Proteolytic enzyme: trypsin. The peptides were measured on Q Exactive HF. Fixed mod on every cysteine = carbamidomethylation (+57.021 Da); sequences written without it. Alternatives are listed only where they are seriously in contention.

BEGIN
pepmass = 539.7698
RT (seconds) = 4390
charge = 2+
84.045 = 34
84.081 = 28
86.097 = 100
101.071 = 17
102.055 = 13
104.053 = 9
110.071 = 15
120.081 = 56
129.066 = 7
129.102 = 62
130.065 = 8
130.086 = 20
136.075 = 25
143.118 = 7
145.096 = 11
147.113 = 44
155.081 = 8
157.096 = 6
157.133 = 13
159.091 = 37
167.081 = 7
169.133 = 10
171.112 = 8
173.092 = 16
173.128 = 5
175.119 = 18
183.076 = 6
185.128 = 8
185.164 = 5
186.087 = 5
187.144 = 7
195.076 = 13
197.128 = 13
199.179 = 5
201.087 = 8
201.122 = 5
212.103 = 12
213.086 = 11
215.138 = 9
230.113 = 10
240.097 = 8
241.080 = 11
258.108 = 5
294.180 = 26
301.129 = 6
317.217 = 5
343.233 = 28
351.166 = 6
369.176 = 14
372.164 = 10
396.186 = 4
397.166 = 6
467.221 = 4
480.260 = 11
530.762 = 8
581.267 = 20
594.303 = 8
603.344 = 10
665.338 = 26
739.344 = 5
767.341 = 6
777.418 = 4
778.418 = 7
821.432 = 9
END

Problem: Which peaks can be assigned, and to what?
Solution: y1 +K = 147.11, y2 +F = 294.18, y3 +W = 480.26, y4 +N = 594.30, y5 +A = 665.34, y7 +GV = 821.43, b2 +QE = 258.11, y1-H2O = 129.10, y1-NH3 = 130.09, b2-H2O = 240.10, b2-NH3 = 241.08, b4-H2O = 396.19, b4-NH3 = 397.17, b5-H2O = 467.22, b6-H2O = 581.27, b7-H2O = 767.34, a1 = 101.07, a2 = 230.11, parent-H2O²⁺ = 530.76, int ANW = 372.16, imm E-H2O = 84.05, imm K-NH3 = 84.08, imm E = 102.06, imm F = 120.08, imm W = 159.09

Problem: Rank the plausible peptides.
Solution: QEGVANWFK (0.99)

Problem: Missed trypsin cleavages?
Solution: No.